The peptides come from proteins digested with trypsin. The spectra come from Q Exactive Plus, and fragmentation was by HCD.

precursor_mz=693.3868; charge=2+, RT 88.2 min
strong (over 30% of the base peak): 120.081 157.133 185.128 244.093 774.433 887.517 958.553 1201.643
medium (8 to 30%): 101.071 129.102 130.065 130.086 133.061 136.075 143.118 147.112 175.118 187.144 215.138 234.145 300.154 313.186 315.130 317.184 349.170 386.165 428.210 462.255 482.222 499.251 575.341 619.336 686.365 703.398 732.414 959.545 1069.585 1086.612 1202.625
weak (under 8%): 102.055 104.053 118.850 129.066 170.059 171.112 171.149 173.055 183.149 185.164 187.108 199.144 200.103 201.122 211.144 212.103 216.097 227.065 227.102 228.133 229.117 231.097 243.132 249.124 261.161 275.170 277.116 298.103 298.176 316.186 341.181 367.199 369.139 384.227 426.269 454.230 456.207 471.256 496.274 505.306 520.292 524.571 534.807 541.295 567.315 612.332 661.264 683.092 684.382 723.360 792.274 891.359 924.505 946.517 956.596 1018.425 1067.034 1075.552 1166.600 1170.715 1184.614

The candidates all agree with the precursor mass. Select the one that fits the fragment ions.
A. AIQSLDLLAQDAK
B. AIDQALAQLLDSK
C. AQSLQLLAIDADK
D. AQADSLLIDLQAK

Best fit: B
Matches (b and y ions) = 4 for A, 17 for B, 2 for C and 3 for D.

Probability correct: 99%
Ion assignments: 101.07 immonium Q; 129.10 y1-H2O; 130.09 y1-NH3; 147.11 y1; 157.13 a2; 185.13 b2; 200.10 int QA; 201.12 int ID-CO; 216.10 int DQ-CO; 229.12 int ID; 234.15 y2; 244.09 int DQ; 300.15 b3; 313.19 int QAL; 315.13 int DQA; 349.17 y3; 426.27 int LAQL; 428.21 b4; 462.26 y4; 471.26 a5; 482.22 b5-NH3; 499.25 b5; 534.81 y10-H2O²⁺; 575.34 y5; 612.33 b6; 684.38 parent-H2O²⁺; 686.37 y6-NH3; 703.40 y6; 774.43 y7; 887.52 y8; 924.51 b9; 958.55 y9; 1069.59 y10-NH3; 1086.61 y10; 1184.61 y11-NH3; 1201.64 y11